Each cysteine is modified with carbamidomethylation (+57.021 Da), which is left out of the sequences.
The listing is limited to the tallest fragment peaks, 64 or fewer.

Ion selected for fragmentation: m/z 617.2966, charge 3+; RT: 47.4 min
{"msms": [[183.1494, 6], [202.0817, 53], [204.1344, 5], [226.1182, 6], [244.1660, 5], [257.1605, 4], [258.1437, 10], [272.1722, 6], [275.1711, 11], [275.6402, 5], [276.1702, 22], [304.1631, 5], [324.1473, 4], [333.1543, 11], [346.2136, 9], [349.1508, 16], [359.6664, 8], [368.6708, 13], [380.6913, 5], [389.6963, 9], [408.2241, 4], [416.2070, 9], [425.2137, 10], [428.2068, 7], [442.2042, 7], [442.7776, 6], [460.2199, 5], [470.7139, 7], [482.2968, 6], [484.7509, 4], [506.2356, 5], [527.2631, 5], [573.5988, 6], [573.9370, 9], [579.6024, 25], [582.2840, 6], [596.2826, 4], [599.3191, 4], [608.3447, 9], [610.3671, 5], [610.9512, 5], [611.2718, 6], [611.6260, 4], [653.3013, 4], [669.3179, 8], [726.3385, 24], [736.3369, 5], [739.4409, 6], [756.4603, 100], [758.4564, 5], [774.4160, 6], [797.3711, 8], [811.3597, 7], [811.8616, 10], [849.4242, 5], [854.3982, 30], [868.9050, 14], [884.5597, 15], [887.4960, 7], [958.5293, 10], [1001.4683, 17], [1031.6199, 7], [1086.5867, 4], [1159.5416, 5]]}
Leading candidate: LPQQSHSAFGAGSSSGFGK, 99%
Mods: none
Elemental formula: C80H120N24O27
Error: -4.1 ppm
Matched intensity: 34%
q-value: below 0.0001
From protein: ATP-dependent RNA helicase DDX42 (Ddx42, G3HCV0)
Organism: Cricetulus griseus
Observed mass: 1848.868 Da
Fragment ions: 183.1494 (a2), 204.1344 (y2), 333.1543 (int FGAG), 380.6913 (b7-H2O²⁺), 389.6963 (b7²⁺), 408.2241 (y4), 416.2070 (b8-H2O²⁺), 425.2137 (b8²⁺), 527.2631 (b10²⁺), 579.6024 (y18³⁺), 582.2840 (y6), 611.6260 (parent-NH3³⁺), 669.3179 (y7), 726.3385 (y8), 797.3711 (y9), 811.3597 (y17-H2O²⁺), 811.8616 (y17-NH3²⁺), 849.4242 (b8), 854.3982 (y10), 868.9050 (y18²⁺), 1001.4683 (y11), 1159.5416 (y13)
Probably mixed in: SNFKPSLLAQK/2 at m/z 616.85, with 202.0817 (b2), 275.1711 (y2), 349.1508 (b3), 756.4603 (y7), 774.4160 (b7), 884.5597 (y8), 887.4960 (b8), 958.5293 (b9), 1031.6199 (y9), 1086.5867 (b10)

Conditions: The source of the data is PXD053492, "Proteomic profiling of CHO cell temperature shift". Derived from Cricetulus griseus. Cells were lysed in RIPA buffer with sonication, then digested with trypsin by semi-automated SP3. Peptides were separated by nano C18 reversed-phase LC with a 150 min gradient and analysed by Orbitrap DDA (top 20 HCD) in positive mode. Recorded for this sample: strain: CHO-K1 (monoclonal antibody producing); material: cells; medium: SFM-II; treatment: temperature shift to 31 °C. The peptides result from digestion with trypsin. Mass spectrometer Orbitrap Eclipse, fragmentation HCD.